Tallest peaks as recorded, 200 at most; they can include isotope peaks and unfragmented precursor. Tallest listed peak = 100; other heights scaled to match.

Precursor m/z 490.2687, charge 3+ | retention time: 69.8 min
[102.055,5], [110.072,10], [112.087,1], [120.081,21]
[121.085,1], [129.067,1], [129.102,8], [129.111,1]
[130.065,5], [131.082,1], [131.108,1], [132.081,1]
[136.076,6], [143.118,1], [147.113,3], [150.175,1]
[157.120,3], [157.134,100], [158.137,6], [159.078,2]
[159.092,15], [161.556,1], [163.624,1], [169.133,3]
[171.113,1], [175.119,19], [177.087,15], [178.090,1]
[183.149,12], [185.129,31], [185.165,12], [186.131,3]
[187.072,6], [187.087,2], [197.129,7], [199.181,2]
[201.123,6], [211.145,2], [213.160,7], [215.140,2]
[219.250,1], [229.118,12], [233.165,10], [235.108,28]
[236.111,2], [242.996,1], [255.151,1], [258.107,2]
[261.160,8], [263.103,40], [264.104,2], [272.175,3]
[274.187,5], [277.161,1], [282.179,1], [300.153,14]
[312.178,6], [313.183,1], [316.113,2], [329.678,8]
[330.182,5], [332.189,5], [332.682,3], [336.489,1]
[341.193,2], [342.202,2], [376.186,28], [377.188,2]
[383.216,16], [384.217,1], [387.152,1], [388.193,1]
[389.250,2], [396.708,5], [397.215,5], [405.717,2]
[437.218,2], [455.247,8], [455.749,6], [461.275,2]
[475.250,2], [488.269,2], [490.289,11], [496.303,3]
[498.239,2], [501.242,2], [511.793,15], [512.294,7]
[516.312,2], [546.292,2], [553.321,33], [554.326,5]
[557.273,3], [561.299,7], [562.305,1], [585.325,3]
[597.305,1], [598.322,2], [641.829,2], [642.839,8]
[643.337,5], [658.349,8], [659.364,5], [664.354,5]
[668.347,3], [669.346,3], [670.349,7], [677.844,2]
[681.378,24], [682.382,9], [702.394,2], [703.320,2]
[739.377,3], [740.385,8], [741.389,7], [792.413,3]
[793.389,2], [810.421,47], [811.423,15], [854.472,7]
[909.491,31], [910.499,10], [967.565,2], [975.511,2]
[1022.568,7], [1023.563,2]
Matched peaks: E immonium = 102.055 | H immonium = 110.072 | R-NH3 immonium = 112.087 | F immonium = 120.081 | F immonium isotope = 121.085 | internal GL-CO = 143.118 | a2 = 157.134 | a2 isotope = 158.137 | internal GL = 171.113 | y1 = 175.119 | b2 = 185.129 | internal LV-CO = 185.165 | b2 isotope = 186.131 | internal LD-CO = 201.123 | internal LV = 213.160 | internal LD = 229.118 | internal FL-CO = 233.165 | internal DF-CO = 235.108 | internal DF-CO isotope = 236.111 | internal EQ = 258.107 | internal FL = 261.160 | internal DF = 263.103 | internal DF isotope = 264.104 | y5 2+ = 277.161 | b3 = 300.153 | y2 = 312.178 | y2 isotope = 313.183 | y6-NH3 2+ = 332.682 | y6 2+ = 341.193 | internal LVE = 342.202 | internal LDF = 376.186 | internal LDF isotope = 377.188 | y3 = 383.216 | y3 isotope = 384.217 | y7-H2O 2+ = 396.708 | y7 2+ = 405.717 | y8 2+ = 455.247 | y8 2+ isotope = 455.749 | y4 = 496.303 | y9 2+ = 511.793 | y9 2+ isotope = 512.294 | y5 = 553.321 | y5 isotope = 554.326 | y10 2+ = 585.325 | y11 2+ = 642.839 | y11 2+ isotope = 643.337 | y6-NH3 = 664.354 | y6 = 681.378 | y6 isotope = 682.382 | y7-H2O = 792.413 | y7-NH3 = 793.389 | y7 = 810.421 | y7 isotope = 811.423 | y8 = 909.491 | y8 isotope = 910.499 | y9 = 1022.568 | y9 isotope = 1023.563
Match: ALDFLVEQGLAHR
Estimated probability: 99%
Alternatives: none
Elemental formula: C66H105N19O19; Monoisotopic mass: 1467.7834 Da; Error: +0.6 ppm; Share of listed intensity explained: 73%; Protein match: Putative ferric uptake regulator, Fur family (Pden_4139, A1B9K9); Protein's organism: Paracoccus denitrificans; Observed mass: 1467.784 Da; Residues the ladder does not order: A1-L2

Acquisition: Sample: Paracoccus denitrificans SD1. The study asks which enzymes let Paracoccus denitrificans grow on the PET monomer ethylene glycol. Label-free whole-cell proteomics compared cells grown on ethylene glycol with cells grown on glyoxylate, and also profiled laboratory-evolved strains grown on ethylene glycol. Recorded for this sample: material: cells. The proteins underwent trypsin digestion. Fragment spectra were generated by HCD and measured on Orbitrap Exploris 480.